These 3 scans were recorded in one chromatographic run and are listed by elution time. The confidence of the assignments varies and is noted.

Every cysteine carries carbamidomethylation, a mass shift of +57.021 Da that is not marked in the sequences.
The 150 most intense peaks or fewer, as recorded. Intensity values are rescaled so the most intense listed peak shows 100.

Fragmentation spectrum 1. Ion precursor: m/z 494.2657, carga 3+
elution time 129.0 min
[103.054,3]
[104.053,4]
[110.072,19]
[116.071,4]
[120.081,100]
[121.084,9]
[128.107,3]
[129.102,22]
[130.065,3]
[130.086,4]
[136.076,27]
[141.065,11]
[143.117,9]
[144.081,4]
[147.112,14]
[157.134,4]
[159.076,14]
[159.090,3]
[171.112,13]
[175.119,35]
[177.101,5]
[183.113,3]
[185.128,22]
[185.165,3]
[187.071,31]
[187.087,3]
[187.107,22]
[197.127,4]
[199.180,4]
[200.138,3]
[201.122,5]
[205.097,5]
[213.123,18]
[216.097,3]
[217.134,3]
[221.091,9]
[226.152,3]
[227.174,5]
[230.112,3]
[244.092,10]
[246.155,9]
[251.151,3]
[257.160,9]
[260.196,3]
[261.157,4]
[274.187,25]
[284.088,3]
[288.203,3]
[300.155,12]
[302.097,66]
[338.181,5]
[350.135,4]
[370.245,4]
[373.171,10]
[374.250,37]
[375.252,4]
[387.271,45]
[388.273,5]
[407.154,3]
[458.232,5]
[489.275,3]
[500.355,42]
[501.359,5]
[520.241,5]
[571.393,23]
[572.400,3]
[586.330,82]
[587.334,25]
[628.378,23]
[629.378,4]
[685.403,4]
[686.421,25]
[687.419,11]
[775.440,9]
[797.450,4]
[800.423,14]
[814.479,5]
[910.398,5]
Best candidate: LGEYGFQN[+0.9840]ALIVR
Reliability: 80%
Next best: LGEYGFQN[+0.9840]AILVR (confidence 20%)
I/L variants: identical fragment masses.
Identified fragments (best match):
120.08  imm F
121.08  imm F isotope
136.08  imm Y
143.12  a2
157.13  int AL-CO
159.08  int GE-CO
171.11  b2
175.12  y1
177.10  int GF-CO
185.13  int AL
187.07  int GE
199.18  int LI-CO
205.10  int GF
216.10  int QN[+0.9840]-CO
221.09  int YG
227.17  int LI
244.09  int QN[+0.9840]
257.16  y2-NH3
274.19  y2
300.16  b3
350.14  int GEY
370.25  y3-NH3
387.27  y3
388.27  y3 isotope
407.15  int GEYG
500.36  y4
501.36  y4 isotope
520.24  b5
571.39  y5
572.40  y5 isotope
686.42  y6
687.42  y6 isotope
797.45  y7-NH3
814.48  y7
910.40  b8

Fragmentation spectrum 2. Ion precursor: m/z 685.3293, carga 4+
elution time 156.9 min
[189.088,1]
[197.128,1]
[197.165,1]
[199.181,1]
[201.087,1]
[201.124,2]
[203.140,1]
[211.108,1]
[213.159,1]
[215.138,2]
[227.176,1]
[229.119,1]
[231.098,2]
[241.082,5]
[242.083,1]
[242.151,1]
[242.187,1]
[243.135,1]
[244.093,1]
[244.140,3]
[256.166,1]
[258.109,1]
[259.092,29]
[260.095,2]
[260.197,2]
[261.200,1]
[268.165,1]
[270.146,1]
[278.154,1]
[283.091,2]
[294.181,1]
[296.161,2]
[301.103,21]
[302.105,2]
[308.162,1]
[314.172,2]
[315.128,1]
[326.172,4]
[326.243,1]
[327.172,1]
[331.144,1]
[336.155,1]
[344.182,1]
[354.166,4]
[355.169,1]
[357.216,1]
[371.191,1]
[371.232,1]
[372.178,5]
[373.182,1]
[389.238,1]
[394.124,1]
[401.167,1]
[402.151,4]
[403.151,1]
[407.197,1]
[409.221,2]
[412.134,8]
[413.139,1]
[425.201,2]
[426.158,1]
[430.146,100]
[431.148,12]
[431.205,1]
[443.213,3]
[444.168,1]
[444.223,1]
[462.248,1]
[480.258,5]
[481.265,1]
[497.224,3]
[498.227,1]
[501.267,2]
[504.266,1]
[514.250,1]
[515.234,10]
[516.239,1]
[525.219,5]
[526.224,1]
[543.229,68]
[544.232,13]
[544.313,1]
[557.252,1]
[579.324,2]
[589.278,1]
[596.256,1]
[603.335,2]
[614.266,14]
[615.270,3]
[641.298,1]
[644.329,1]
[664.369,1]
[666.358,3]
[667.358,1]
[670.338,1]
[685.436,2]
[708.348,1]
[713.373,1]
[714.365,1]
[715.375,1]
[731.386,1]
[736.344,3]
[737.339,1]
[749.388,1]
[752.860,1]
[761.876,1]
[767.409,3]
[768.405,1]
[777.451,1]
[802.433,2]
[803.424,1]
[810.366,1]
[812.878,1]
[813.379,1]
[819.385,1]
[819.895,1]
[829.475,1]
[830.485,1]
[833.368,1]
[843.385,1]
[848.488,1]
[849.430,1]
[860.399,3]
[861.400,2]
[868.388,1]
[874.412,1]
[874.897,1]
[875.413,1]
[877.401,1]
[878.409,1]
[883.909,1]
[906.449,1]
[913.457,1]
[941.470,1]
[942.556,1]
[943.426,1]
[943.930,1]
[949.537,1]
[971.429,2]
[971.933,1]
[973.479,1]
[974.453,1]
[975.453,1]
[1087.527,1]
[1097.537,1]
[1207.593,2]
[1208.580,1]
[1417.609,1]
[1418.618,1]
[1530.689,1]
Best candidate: KLDGETTDLQDQIAELQAQVDELK + a calcium ion in place of two protons (+37.947 Da) (site open)
Reliability: 40%
Next best: none in contention
Identified fragments:
242.19  b2
260.20  y2
261.20  y2 isotope
357.22  b3
371.23  y3-H2O
389.24  y3
504.27  y4
603.34  y5
641.30  y11^2+
644.33  b6
714.37  y6-NH3
731.39  y6
761.88  y13^2+
802.43  y7
819.39  y14^2+
860.40  b8
861.40  b8 isotope
874.41  y15-H2O^2+
874.90  y15-NH3^2+
913.46  y8-NH3
973.48  b9

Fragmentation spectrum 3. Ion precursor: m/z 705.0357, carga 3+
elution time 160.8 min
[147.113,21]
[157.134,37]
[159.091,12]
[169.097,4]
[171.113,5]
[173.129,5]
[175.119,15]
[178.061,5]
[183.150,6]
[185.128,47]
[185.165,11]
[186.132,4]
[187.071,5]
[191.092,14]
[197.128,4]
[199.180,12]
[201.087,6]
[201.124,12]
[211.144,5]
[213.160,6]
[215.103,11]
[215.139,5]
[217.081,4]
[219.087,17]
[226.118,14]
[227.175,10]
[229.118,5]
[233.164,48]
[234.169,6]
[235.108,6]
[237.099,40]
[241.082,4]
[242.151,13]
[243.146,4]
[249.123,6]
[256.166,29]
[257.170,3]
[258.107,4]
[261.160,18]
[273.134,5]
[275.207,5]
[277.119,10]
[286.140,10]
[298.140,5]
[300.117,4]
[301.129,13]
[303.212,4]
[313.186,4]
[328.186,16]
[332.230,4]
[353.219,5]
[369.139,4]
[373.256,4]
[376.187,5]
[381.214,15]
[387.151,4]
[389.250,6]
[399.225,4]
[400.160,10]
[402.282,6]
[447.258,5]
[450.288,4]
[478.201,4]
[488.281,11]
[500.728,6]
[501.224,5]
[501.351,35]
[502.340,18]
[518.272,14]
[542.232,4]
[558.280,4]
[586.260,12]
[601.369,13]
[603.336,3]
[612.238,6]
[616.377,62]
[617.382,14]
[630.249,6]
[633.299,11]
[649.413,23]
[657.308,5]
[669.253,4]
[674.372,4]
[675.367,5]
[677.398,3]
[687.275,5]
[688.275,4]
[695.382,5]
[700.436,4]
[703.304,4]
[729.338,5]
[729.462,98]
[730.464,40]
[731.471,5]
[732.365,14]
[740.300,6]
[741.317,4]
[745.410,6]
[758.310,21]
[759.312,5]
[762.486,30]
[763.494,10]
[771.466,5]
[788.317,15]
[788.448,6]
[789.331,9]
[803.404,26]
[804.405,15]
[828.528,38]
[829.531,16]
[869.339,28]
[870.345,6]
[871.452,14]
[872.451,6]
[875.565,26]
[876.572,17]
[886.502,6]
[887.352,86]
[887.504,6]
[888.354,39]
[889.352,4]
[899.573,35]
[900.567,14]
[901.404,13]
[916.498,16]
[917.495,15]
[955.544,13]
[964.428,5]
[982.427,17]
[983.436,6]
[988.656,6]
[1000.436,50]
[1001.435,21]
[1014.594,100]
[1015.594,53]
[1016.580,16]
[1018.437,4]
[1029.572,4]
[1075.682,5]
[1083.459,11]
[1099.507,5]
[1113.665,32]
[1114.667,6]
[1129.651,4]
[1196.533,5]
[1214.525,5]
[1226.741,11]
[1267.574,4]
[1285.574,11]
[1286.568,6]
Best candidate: [+42.0106]-GHYTEGAELVDAVLDVVRK
Reliability: 75%
Next best: none in contention
Identified fragments:
147.11  y1
171.11  int AV
185.17  int LV-CO
187.07  int EG
201.09  int AE
201.12  int LD-CO
213.16  int LV
215.10  int VD
219.09  b2-H2O
229.12  int LD
237.10  b2
258.11  int EGA
273.13  int HY-CO
286.14  int VDA
301.13  int HY
303.21  y2
328.19  int LVD
387.15  int EGAE
399.23  int LVDA
400.16  b3
402.28  y3
450.29  y8^2+
500.73  b9^2+
501.35  y4
612.24  b5-H2O
616.38  y5
617.38  y5 isotope
630.25  b5
687.28  b6
688.28  b6 isotope
729.46  y6
730.46  y6 isotope
731.47  y6 2nd isotope
740.30  b7-H2O
758.31  b7
759.31  b7 isotope
828.53  y7
829.53  y7 isotope
869.34  b8-H2O
870.35  b8-H2O isotope
887.35  b8
888.35  b8 isotope
889.35  b8 2nd isotope
899.57  y8
982.43  b9-H2O
983.44  b9-H2O isotope
1000.44  b9
1001.44  b9 isotope
1014.59  y9
1015.59  y9 isotope
1099.51  b10
1113.67  y10
1114.67  y10 isotope
1196.53  b11-H2O
1214.53  b11
1226.74  y11
1267.57  b12-H2O
1285.57  b12
1286.57  b12 isotope

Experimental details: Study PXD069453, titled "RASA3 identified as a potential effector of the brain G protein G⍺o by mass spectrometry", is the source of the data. Biological source: Mus musculus. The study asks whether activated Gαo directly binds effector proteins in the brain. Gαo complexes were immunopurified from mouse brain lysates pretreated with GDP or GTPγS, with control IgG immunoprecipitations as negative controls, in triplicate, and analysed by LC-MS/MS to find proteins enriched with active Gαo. Conditions of this sample: material: whole brain lysate immunoprecipitate; treatment: anti-Gαo IP, GDP; dose: 100 µM nucleotide; extract: gel plug in-gel tryptic digest. The protein sample was treated with trypsin for digestion. The experiment used Q Exactive Plus as its mass spectrometer.